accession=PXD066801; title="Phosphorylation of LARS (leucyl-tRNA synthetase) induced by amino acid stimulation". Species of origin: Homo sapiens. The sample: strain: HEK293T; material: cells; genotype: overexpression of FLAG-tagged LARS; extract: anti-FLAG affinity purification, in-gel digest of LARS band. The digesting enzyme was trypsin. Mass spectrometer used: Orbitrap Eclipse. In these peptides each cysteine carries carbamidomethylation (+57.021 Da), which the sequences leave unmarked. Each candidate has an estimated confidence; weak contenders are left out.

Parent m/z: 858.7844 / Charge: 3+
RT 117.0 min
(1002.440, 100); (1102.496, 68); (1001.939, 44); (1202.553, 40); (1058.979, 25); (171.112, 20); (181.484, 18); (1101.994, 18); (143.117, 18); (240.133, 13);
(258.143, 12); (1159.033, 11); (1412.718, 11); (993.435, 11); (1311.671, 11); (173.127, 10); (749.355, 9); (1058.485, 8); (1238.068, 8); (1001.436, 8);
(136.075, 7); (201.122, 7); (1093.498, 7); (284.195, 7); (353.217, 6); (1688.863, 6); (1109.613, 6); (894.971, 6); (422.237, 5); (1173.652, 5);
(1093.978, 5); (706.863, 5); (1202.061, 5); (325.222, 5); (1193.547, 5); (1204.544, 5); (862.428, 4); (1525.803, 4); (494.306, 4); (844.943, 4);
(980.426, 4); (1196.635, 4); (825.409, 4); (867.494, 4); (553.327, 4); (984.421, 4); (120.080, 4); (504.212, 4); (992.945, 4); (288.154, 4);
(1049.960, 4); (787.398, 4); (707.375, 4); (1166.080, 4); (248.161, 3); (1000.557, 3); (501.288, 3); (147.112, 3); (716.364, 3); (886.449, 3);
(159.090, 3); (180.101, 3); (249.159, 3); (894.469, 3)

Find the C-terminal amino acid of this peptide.
K, that is, lysine.

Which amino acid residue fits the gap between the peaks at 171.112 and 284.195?
The separation is 113.083, consistent with leucine or isoleucine (L/I) at residue mass 113.084.

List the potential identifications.
1. AVLM(+15.99)ENIVYLTN(+0.98)SLELEHIEVK, 98%

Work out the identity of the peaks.
136.075 Y immonium, 143.117 a2, 147.112 y1, 171.112 b2, 284.195 b3, 706.863 y12 2+, 787.398 b7, 844.943 y14 2+, 867.494 y7, 894.469 y15 2+, 894.971 y15 2+ M+1, 1109.613 y9, 1196.635 y10, 1311.671 y11, 1412.718 y12, 1525.803 y13, 1688.863 y14

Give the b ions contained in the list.
b2, b3 and b7.

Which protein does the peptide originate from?
Leucine--tRNA ligase, cytoplasmic (LARS1, Q9P2J5), residues 1018 to 1039.

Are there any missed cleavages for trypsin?
None were missed.